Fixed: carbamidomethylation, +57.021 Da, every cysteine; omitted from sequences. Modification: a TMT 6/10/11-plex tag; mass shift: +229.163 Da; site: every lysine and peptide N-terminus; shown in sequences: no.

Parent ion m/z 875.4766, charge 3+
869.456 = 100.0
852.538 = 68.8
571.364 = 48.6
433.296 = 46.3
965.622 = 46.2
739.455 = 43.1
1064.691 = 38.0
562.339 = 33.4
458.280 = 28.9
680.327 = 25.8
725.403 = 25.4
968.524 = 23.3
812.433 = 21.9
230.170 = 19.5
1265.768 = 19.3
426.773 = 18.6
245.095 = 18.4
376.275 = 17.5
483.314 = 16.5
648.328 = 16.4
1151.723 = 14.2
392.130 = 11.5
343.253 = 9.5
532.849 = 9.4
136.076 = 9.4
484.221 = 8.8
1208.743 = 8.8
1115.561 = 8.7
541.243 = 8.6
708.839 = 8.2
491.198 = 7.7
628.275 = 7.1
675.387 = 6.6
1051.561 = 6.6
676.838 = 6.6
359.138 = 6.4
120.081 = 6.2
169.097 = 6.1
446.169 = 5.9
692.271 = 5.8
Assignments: y1 = 376.28; y2 = 433.30; y3 = 562.34; y4 = 725.40; y5 = 812.43; y6 = 869.46; y7 = 968.52; y8 = 1115.56; y10++ = 680.33; y11++ = 708.84; b1 = 343.25; b2 = 458.28; b3 = 571.36; b5 = 739.46; b6 = 852.54; b7 = 965.62; b8 = 1064.69; b9 = 1151.72; b10 = 1208.74; b11 = 1265.77; y8-CH4SO = 1051.56; y10-CH4SO++ = 648.33; y11-CH4SO++ = 676.84; int PA = 169.10; int PM[Oxidation] = 245.10; int GGPM[Oxidation] = 359.14; int PM[Oxidation]M[Oxidation] = 392.13; int PM[Oxidation]M[Oxidation]V = 491.20; immonium Y = 136.08; cleaved tag = 230.17
Matches:
1. LDIPAILVSGGPM[Oxidation]M[Oxidation]VGSYEGK - near certain, 99%
Modifications: oxidation on M13 and oxidation on M14 | Formula: C111[13C]8H196N24[15N]2O35S2 | Mass error: +2.8 ppm | Share of listed intensity explained: 89% | Bond coverage: 18 of 20 | Taxon: Oceanidesulfovibrio marinus | Neutral mass: 2623.408 Da | Stretches of unproven order: P4-A5, P12-M13

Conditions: Species: Oceanidesulfovibrio marinus. Sample details: run type: fraction series; strain: CS1; material: cells. The digestion used trypsin. Note that the data were acquired on Q Exactive Plus with HCD fragmentation.